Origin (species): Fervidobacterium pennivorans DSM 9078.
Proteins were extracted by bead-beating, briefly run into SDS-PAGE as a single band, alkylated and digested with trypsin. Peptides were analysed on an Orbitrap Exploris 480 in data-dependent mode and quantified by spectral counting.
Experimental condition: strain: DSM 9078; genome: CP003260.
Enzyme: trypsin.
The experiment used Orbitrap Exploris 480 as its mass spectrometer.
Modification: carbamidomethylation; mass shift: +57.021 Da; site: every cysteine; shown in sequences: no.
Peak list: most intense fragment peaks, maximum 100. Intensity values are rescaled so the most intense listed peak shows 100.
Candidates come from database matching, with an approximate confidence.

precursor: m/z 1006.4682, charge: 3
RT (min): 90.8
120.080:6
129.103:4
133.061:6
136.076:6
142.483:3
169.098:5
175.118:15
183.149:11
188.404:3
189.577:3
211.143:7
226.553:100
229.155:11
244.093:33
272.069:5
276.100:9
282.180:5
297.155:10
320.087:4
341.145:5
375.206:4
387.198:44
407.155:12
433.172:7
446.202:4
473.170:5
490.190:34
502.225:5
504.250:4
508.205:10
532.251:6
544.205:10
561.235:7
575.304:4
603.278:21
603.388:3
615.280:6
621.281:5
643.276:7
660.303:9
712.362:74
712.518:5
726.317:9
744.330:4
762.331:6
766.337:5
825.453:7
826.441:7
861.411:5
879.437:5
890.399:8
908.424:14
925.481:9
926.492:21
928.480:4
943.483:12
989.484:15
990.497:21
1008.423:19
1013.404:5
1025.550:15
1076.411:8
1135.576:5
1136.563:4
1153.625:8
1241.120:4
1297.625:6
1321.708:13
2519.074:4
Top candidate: DQYTIPENWSNM(+15.99)SNPAQVTIPIDPDR
Match probability: 99%
Could also be: none
Modified residues: oxidation on M12 | Chemical formula: C130H197N35O46S | Intensity explained: 47% | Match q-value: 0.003 | From protein: GLUG motif-containing protein (Ferpe_1998, H9UEV3) | Neutral mass: 3016.383 Da | Residues whose order the peaks leave open: D1-Q2, P6-N14, P15-A16, P21-I22, P24-D25
Peaks accounted for: 136.076 Imm-Y | 169.098 PA internal | 175.118 y1 | 183.149 IP-CO internal | 211.143 IP internal | 244.093 b2 | 297.155 PAQ internal | 341.145 PEN internal | 387.198 y3 | 407.155 b3 | 490.190 b4-H2O | 502.225 y4 | 508.205 b4 | 603.278 b5-H2O | 621.281 b5 | 712.362 y6 | 825.453 y7 | 926.492 y8 | 1025.550 y9 | 1153.625 y10 | 1297.625 y23-NH3++ | 1321.708 y12